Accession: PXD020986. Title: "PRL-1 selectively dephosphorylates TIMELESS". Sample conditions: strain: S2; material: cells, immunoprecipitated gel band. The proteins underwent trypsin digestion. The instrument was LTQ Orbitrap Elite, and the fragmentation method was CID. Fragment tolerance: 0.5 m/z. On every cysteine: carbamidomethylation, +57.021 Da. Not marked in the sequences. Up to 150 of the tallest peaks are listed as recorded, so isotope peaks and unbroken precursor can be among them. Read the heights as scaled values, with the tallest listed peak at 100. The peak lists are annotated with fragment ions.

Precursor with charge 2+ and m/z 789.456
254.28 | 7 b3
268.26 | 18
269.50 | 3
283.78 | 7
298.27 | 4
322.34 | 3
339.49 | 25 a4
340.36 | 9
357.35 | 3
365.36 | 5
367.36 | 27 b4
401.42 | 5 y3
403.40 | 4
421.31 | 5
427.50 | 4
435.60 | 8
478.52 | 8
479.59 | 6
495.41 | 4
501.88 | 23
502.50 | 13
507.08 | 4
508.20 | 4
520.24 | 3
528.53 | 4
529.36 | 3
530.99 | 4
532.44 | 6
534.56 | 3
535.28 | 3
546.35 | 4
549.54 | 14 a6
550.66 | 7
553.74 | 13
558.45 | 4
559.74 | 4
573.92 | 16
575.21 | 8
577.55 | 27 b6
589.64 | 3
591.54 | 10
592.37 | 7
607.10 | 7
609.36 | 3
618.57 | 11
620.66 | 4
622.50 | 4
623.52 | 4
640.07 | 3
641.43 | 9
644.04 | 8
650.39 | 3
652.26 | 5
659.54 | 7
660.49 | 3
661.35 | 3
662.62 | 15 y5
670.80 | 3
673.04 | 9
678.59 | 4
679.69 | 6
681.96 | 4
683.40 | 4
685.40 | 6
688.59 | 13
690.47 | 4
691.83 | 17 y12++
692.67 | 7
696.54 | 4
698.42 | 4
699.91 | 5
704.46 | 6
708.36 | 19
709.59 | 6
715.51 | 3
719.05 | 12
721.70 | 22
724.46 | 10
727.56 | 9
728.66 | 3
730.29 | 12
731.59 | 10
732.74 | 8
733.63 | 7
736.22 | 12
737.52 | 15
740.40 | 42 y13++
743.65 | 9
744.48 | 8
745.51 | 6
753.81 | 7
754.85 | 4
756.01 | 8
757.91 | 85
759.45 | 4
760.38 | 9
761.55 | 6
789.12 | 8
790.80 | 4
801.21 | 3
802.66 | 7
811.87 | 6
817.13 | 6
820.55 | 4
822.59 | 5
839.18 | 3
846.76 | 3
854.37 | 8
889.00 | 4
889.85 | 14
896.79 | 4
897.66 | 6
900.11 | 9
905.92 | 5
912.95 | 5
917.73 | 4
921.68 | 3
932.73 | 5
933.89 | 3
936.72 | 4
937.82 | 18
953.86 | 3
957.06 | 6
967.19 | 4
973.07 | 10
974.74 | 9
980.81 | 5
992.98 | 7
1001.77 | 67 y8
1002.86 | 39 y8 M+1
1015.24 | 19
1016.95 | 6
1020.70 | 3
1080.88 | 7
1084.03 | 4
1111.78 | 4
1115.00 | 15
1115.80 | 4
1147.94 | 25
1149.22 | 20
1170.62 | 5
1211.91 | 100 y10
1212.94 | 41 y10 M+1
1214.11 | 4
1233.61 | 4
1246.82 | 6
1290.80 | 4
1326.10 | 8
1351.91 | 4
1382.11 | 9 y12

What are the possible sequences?
VPGLPIPIENM[Oxidation]ILR
Confidence: high

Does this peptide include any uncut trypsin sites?
Missed sites: 0.